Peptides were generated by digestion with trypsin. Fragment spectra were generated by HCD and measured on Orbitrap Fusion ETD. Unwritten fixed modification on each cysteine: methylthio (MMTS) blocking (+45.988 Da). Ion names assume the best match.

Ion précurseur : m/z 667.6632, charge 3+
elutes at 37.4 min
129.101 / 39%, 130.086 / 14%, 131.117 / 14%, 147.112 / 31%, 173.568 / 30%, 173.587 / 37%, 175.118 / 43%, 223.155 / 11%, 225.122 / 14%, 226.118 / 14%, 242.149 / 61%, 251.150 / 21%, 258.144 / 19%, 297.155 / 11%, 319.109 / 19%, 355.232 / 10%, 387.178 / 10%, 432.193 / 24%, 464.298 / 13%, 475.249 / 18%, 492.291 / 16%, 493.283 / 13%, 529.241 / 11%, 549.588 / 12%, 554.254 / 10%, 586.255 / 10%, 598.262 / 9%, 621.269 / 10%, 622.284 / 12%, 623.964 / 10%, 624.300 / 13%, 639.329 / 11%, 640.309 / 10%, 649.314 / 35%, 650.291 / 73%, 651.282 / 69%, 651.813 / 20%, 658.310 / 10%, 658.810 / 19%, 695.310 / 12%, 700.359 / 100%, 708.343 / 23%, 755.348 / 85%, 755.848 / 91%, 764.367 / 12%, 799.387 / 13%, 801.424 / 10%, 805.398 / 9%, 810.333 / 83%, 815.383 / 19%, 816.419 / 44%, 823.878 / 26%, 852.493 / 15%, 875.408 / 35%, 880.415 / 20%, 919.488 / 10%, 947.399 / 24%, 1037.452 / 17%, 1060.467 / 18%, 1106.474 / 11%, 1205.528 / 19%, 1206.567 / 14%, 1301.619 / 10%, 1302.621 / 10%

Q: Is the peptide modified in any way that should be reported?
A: No modification to report.

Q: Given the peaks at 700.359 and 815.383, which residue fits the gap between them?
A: A difference of 115.024 is observed; it matches aspartate (D), residue mass 115.027.

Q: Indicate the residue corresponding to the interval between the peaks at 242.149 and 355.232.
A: The gap amounts to 113.083; the matching residue is leucine or isoleucine (L/I) at residue mass 113.084.

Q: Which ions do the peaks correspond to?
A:
- y1, 147.112
- y4, 475.249
- y6, 700.359
- y7, 815.383
- y11++, 649.314
- y13++, 755.348
- y14++, 823.878
- y14+++, 549.588
- y15++, 880.415
- b2, 242.149
- b3, 355.232
- b4, 492.291
- b11, 1301.619
- b14++, 799.387
- y1-H2O, 129.101
- y1-NH3, 130.086
- y2-H2O, 258.144
- b2-NH3, 225.122
- a4, 464.298
- internal PQA, 297.155
- internal PQAQE, 554.254
- internal PDRNPD, 695.310
- y13++ isotope, 755.848
- b11 isotope, 1302.621

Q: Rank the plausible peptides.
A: LQLHPDRNPDDPQAQEK (prob. 0.99)